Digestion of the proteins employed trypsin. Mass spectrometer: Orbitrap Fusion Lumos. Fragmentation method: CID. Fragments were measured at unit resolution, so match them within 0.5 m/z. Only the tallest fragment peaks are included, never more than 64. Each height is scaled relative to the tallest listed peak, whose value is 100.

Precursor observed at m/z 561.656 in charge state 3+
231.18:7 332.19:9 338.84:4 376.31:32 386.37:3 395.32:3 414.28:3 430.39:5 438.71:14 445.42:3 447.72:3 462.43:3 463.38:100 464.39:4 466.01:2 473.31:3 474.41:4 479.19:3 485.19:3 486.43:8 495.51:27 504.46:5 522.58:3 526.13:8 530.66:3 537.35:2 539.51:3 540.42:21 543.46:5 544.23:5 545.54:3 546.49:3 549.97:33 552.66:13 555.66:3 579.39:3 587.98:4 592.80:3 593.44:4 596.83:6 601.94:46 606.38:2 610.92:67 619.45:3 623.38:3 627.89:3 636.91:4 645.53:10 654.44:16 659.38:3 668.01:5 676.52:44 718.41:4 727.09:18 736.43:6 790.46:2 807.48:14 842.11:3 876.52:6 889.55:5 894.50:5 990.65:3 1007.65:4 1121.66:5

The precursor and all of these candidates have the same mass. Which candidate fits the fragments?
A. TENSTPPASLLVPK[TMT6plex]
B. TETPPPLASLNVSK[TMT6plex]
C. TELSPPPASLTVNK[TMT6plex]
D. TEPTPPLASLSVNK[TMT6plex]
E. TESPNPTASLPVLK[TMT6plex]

B. b and y ions with a match: 5 for A, 21 for B, 4 for C, 18 for D and 5 for E.

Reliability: 99%
Fragment annotation: 376.31: y1 +K[TMT6plex] | 463.38: y2 +S | 474.41: y7(2+) | 579.39: y9(2+) +PL | 627.89: y10(2+) +P | 727.09: y12(2+) +TP | 231.18: b2 +TE | 332.19: b3 +T | 623.38: b6 +PPP | 736.43: b7 +L | 807.48: b8 +A | 894.50: b9 +S | 1007.65: b10 +L | 504.46: b10(2+) | 1121.66: b11 +N | 610.92: b12(2+) +V | 654.44: b13(2+) +S | 445.42: y2-H2O | 495.51: b10-H2O(2+) | 552.66: b11-H2O(2+) | 601.94: b12-H2O(2+) | 645.53: b13-H2O(2+) | 438.71: b9-H2O(2+) or y6(2+) | 676.52: y4 or y11(2+) | 464.39: y2 isotope